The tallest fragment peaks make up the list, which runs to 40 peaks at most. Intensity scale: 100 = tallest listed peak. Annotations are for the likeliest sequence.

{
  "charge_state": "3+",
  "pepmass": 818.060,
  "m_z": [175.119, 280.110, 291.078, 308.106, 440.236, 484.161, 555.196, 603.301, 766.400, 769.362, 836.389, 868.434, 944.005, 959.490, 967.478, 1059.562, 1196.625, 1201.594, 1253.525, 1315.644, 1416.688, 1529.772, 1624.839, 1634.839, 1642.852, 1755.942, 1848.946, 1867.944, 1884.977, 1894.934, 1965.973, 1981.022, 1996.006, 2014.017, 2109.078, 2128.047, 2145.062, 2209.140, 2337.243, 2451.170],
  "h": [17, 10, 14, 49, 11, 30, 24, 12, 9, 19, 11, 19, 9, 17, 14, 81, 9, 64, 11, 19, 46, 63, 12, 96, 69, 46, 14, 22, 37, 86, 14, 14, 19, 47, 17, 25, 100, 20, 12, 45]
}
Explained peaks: y1 +R 175.119, y3 +HQ 440.236, y4 +Y 603.301, y7 +NHL 967.478, y9 +PH 1201.594, y10 +N 1315.644, y11 +T 1416.688, y12 +L 1529.772, y13 +I 1642.852, y14 +L 1755.942, y15 +E 1884.977, y16 +E 2014.017, y17 +M 2145.062, b2 +FC[Carbamidomethyl] 308.106, y13-H2O 1624.839, y15-NH3 1867.944, y16-H2O 1996.006, y17-NH3 2128.047, a2 280.110
Peptide: FC[Carbamidomethyl]MEELILTNPHNHLYHQR (99%)
Calculated mass: 2451.1576 Da
Intensity explained: 54%
Bonds covered: 13 of 18
Protein match: ER membrane protein complex subunit 2 (NEMVEDRAFT_v1g110221, A7S9U3)
Location: 172-190
Measured neutral mass: 2451.158 Da

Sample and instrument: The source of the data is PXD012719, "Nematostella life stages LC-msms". The biological source of the sample is Nematostella vectensis. Digestion of the proteins employed trypsin. MS/MS acquired on Q Exactive. Processing: isotope clusters collapsed and converted to charge 1; other peaks left as measured.